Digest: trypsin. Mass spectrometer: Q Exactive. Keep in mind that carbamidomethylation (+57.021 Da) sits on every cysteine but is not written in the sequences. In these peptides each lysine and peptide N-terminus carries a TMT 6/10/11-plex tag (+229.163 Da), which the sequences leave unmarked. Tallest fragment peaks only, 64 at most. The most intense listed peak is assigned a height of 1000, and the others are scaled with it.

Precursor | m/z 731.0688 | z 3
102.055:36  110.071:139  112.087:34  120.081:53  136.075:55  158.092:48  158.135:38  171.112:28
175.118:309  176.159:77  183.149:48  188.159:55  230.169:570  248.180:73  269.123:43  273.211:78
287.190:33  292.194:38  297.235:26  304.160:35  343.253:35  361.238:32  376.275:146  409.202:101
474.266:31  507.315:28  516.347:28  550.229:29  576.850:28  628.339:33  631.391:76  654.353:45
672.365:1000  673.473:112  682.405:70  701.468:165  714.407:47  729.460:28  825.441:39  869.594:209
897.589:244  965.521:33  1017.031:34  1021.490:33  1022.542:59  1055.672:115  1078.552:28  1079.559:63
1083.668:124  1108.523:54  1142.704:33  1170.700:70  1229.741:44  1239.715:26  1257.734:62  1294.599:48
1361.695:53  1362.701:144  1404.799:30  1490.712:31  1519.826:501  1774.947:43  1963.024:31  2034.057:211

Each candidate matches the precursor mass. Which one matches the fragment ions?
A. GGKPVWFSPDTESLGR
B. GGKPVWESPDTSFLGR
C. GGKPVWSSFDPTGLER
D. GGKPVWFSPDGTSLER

The answer is C, GGKPVWSSFDPTGLER. In terms of matched b and y ions, the counts are 8 for A, 8 for B, 17 for C and 10 for D.

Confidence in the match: 99%
Matched peaks: y1 at 175.118; y2 at 304.160; y4 at 474.266; y6 at 672.365; y9 at 1021.490; y10 at 1108.523; y11 at 1294.599; y13 at 1490.712; b1 at 287.190; b3 at 701.468; b5 at 897.589; b6 at 1083.668; b7 at 1170.700; b8 at 1257.734; b9 at 1404.799; b10 at 1519.826; b13 at 1774.947; y1-NH3 at 158.092; y6-H2O at 654.353; b7-H2O++ at 576.850; b8-H2O at 1239.715; a3 at 673.473; a5 at 869.594; a6 at 1055.672; a7 at 1142.704; a8 at 1229.741; internal GL at 171.112; imm. E at 102.055; imm. R-NH3 at 112.087; imm. F at 120.081; whole tag at 230.169